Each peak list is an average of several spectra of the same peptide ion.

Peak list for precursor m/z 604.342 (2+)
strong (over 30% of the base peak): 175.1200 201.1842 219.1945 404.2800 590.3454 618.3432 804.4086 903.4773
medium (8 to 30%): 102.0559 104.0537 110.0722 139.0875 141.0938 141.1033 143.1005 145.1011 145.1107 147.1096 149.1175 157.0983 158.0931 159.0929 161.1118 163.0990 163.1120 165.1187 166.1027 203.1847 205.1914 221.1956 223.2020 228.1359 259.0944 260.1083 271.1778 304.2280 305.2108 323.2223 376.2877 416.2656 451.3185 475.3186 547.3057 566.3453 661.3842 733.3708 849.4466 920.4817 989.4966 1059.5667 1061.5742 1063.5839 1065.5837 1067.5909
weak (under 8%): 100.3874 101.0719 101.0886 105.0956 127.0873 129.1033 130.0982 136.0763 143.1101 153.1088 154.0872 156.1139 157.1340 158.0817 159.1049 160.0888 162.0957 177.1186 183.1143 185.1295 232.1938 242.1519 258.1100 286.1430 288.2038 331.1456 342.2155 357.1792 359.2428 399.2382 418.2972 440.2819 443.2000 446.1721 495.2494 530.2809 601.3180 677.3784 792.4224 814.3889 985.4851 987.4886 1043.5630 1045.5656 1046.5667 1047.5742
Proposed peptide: [iTRAQ8plex]-VADAMGALR
Probability correct: 0.99
Also possible: none
Molecular formula: C44[13C]7H90N15[15N]O15S
Theoretical neutral mass: 1206.6697 Da
Bonds covered: 8 of 8
From protein: Aspartate--tRNA ligase (aspS, P21889)
Species: Escherichia coli
Peak assignments: 175.1200: y1 +R, 288.2038: y2 +L, 359.2428: y3 +A, 416.2656: y4 +G, 547.3057: y5 +M, 618.3432: y6 +A, 733.3708: y7 +D, 804.4086: y8 +A, 404.2800: b1 +[iTRAQ8plex]-V, 475.3186: b2 +A, 590.3454: b3 +D, 661.3842: b4 +A, 792.4224: b5 +M, 849.4466: b6 +G, 920.4817: b7 +A, 158.0931: y1-17, 271.1778: y2-17, 342.2155: y3-17, 399.2382: y4-17, 530.2809: y5-17, 601.3180: y6-17, 376.2877: a1, 242.1519: int. GAL, 258.1100: int. ADA, 260.1083: int. AMG, 331.1456: int. AMGA, 104.0537: imm(M), 305.2108: cleaved tag

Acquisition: Sample source (organism): Escherichia coli. The fragments were produced by HCD.